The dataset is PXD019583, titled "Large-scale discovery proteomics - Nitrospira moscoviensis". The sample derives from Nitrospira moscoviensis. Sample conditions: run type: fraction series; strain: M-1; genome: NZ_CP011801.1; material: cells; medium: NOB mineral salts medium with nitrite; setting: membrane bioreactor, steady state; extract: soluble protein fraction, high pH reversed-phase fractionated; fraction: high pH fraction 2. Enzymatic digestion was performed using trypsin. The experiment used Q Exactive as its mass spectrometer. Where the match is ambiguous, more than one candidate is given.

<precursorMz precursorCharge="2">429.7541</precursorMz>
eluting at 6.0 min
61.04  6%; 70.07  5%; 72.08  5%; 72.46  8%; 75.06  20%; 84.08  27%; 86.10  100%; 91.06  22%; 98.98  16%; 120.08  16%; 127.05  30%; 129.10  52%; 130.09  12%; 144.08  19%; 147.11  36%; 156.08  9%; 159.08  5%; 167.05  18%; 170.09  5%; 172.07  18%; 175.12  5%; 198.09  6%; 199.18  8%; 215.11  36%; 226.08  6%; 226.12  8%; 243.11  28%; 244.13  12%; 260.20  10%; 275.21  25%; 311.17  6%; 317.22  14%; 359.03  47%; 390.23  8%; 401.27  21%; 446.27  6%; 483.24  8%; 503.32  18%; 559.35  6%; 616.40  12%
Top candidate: [Carbamidomethyl]-NAILDKK (prob. 0.85)
PTMs: carbamidomethylation on the N-terminus; Precursor error: -4.0 ppm; Matched intensity: 57%; Bonds covered: 6 of 6; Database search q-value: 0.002; From protein: Chaperonin GroEL (groEL, A0A0K2G9S5); Residues: 36-42; Organism: Nitrospira moscoviensis; Residues whose order the peaks leave open: none
Peak identities:
61.04  6% <?>; 70.07  5% <?>; 72.08  5% <?>; 72.46  8% <?>; 75.06  20% <?>; 84.08  27% <immonium K-NH3>; 86.10  100% <immonium L/I>; 91.06  22% <?>; 98.98  16% <?>; 120.08  16% <?>; 127.05  30% <?>; 129.10  52% <y1-H2O>; 130.09  12% <y1-NH3>; 144.08  19% <a1>; 147.11  36% <y1>; 156.08  9% <?>; 159.08  5% <?>; 167.05  18% <?>; 170.09  5% <?>; 172.07  18% <b1>; 175.12  5% <?>; 198.09  6% <?>; 199.18  8% <?>; 215.11  36% <a2>; 226.08  6% <b2-NH3>; 226.12  8% <?>; 243.11  28% <b2>; 244.13  12% <DK internal>; 260.20  10% <?>; 275.21  25% <y2>; 311.17  6% <?>; 317.22  14% <?>; 359.03  47% <?>; 390.23  8% <y3>; 401.27  21% <?>; 446.27  6% <?>; 483.24  8% <?>; 503.32  18% <y4>; 559.35  6% <?>; 616.40  12% <y5>